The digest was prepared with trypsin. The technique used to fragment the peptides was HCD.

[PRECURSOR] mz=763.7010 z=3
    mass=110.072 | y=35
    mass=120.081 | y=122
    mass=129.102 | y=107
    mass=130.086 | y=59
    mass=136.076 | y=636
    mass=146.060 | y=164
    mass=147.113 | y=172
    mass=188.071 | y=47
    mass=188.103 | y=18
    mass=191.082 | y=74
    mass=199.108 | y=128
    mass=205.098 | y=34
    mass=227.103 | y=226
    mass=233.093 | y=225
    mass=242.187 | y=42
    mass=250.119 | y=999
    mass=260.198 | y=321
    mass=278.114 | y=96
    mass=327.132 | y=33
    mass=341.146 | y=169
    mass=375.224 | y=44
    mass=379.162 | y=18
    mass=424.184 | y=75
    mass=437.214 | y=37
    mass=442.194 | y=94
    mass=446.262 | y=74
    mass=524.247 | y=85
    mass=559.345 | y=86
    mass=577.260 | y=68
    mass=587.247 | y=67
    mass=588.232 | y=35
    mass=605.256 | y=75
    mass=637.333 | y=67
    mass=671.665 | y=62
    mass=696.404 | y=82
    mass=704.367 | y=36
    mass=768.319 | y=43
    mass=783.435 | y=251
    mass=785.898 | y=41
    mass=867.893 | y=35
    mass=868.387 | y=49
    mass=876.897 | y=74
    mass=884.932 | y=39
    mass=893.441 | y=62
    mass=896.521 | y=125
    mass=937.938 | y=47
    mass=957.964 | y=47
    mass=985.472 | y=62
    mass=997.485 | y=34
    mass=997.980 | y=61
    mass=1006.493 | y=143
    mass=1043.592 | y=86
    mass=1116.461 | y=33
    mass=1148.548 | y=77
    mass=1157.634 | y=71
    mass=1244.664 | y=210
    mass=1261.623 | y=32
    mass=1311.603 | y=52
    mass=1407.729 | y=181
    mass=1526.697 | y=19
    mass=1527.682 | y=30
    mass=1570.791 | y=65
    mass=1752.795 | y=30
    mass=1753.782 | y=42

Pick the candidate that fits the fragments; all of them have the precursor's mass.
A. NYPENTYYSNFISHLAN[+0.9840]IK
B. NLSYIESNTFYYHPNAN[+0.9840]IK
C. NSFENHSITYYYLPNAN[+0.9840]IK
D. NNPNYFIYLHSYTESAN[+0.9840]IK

The answer is A.

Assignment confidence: confident
Peak identities:
- y1, 147.113
- y2, 260.198
- y3, 375.224
- y4, 446.262
- y5, 559.345
- y6, 696.404
- y7, 783.435
- y8, 896.521
- y9, 1043.592
- y10, 1157.634
- y11, 1244.664
- y12, 1407.729
- y12(2+), 704.367
- y13, 1570.791
- y13(2+), 785.898
- y15(2+), 893.441
- y16(2+), 957.964
- y17(2+), 1006.493
- b2, 278.114
- y1-18, 129.102
- y1-17, 130.086
- y2-18, 242.187
- y15-17(2+), 884.932
- y17-18(2+), 997.485
- y17-17(2+), 997.980
- a2, 250.119
- internal-PE-28, 199.108
- internal-PE, 227.103
- internal-YY, 327.132
- internal-PEN, 341.146
- internal-NTY, 379.162
- internal-HLAN[+0.9840], 437.214
- internal-PENT, 442.194
- internal-PENTY, 605.256
- internal-PENTYY, 768.319
- H immonium, 110.072
- F immonium, 120.081
- Y immonium, 136.076